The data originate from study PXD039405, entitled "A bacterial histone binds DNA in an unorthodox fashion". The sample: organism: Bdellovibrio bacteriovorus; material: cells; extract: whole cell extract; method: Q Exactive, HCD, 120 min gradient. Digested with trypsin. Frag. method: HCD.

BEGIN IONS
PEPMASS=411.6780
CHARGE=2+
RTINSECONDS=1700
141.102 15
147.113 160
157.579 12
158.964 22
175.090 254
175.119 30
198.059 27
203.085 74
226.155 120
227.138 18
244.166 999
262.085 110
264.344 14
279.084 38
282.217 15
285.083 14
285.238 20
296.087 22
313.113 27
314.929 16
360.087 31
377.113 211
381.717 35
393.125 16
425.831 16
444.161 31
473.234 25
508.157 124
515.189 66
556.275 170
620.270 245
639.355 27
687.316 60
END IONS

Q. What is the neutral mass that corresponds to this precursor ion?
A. 821.341 Da [(m/z − 1.00728) × 2].

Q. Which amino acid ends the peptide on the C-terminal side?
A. That is lysine (K).

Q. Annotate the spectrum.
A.
- y1+ +K, 147.113
- y2+ +P, 244.166
- y4+ +ND, 473.234
- y5+ +M[+15.9949], 620.270
- b2+ +AM, 203.085
- y2-H2O+, 226.155
- y2-NH3+, 227.138
- y5-CH4SO+, 556.275
- y6-CH4SO+, 687.316
- b5-CH4SO+, 515.189
- a2+, 175.090
- int. M[+15.9949]N, 262.085
- int. MM[+15.9949], 279.084
- int. M[+15.9949]ND, 377.113
- int. MM[+15.9949]N, 393.125

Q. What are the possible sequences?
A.
1. AMM[+15.9949]NDPK (99%)